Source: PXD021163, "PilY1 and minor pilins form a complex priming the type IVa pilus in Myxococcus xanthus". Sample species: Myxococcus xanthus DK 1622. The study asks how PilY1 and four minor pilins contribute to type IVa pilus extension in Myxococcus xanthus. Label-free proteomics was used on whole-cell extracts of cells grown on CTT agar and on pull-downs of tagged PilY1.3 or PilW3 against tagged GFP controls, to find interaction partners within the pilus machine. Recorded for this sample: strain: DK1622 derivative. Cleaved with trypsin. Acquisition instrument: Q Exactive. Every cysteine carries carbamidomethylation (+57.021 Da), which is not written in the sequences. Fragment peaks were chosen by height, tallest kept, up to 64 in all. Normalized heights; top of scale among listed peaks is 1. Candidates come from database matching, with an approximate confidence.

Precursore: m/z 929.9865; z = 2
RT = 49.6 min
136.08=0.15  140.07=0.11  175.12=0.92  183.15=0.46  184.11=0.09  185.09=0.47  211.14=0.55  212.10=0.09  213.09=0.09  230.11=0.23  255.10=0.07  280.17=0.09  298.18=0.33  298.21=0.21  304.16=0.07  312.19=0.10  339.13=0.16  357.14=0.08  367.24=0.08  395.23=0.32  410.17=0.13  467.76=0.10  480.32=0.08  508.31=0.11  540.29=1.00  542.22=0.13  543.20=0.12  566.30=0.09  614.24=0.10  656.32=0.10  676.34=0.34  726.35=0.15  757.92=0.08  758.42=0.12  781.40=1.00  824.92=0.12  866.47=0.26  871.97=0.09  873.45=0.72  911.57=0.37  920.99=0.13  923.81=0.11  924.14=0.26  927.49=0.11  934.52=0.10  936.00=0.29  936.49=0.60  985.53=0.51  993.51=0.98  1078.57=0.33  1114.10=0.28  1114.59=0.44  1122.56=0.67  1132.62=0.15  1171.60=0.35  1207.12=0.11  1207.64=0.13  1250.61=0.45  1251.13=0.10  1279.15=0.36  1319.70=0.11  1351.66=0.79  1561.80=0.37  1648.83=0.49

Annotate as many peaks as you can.
175.12: y1
183.15: a2
185.09: int PS
211.14: b2
212.10: int TQ-H2O
230.11: int TQ
280.17: b3-H2O
298.18: b3
304.16: y2
312.19: int PIT
367.24: a4
395.23: b4
480.32: a5
508.31: b5
540.29: y4
676.34: y12++
726.35: y6
781.40: y14++
824.92: y15++
866.47: b8
873.45: y16++
920.99: precursor-H2O++
936.49: y8
993.51: y9
1122.56: y10
1250.61: y11
1319.70: b13
1351.66: y12
1561.80: y14
1648.83: y15

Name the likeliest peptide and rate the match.
IPSPITQEGPIADHVER
How sure: 0.99